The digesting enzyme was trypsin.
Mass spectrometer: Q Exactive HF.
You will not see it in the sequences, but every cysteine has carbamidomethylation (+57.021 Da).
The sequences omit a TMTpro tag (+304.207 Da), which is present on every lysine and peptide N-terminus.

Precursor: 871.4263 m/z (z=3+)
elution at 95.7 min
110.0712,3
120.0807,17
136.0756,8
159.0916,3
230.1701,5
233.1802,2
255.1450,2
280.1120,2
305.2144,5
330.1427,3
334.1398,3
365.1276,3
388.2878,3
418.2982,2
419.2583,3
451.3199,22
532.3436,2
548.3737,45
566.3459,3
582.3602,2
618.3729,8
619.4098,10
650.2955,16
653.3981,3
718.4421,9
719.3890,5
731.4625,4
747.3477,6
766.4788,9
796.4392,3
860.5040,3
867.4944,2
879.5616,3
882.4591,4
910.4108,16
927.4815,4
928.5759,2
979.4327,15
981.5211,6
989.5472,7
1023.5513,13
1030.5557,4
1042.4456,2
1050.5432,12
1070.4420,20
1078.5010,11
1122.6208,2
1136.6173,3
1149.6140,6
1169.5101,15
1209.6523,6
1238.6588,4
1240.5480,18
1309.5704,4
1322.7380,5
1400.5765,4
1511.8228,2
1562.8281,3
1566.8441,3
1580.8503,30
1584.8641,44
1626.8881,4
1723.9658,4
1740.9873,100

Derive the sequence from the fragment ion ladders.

Since the precursor at m/z 871.4263 has charge 3+, its neutral mass is 2611.257 Da.

y ladder as read from the C-terminus, with water plus a proton (19.018) as the base:
y1 451.3199: +432.3021 = K(+304.21)
y2 548.3737: +97.0538 = P
y3 619.4098: +71.0361 = A
y4 766.4788: +147.0690 = F
y5 879.5616: +113.0828 = L/I
Spacing between the final y ion and MH+: 1732.70 = a gap that this step does not resolve

b ladder from the N-terminus, baseline proton = 1.007:
b(n) 650.2955: +649.2882 = a gap that this step does not resolve
b(n) 747.3477: +97.0522 = P
b(n) 910.4108: +163.0631 = Y
b(n) 1070.4420: +160.0312 = C(+57.02)
b(n) 1169.5101: +99.0681 = V
b(n) 1240.5480: +71.0379 = A
b(n) 1400.5765: +160.0285 = C(+57.02)

From b 1400.5765, y 879.5616 and the neutral mass: 333.13 = possibly F + W, or M(+15.99) + W (order not shown)

Putting the steps together: {649.2882}PYCVAC{333.13}LFAPK. This is not a full sequence. Read L as L or I.

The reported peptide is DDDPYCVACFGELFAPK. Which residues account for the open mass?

649.2882: (tmtpro)-DDD, 649.288 by calculation
333.13: FGE, 333.132 by calculation
Calculated mass 2611.258 Da; observed 2611.257 Da.

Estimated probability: 0.99
Ions assigned:
  120.0807 Imm-F
  136.0756 Imm-Y
  305.2144 intact tag
  334.1398 internal-FGE
  365.1276 internal-CFG
  451.3199 y1+
  548.3737 y2+
  619.4098 y3+
  650.2955 b3+
  747.3477 b4+
  766.4788 y4+
  879.5616 y5+
  910.4108 b5+
  1042.4456 a6+
  1070.4420 b6+
  1169.5101 b7+
  1240.5480 b8+
  1400.5765 b9+
Probably mixed in: VAEDYVSVAAFQVMTEDK, charge 3, m/z 870.79; its peaks: y2+ 566.3459, b4+ 719.3890, y4+ 796.4392, y5+ 927.4815, b6+ 981.5211, b9+ 1238.6588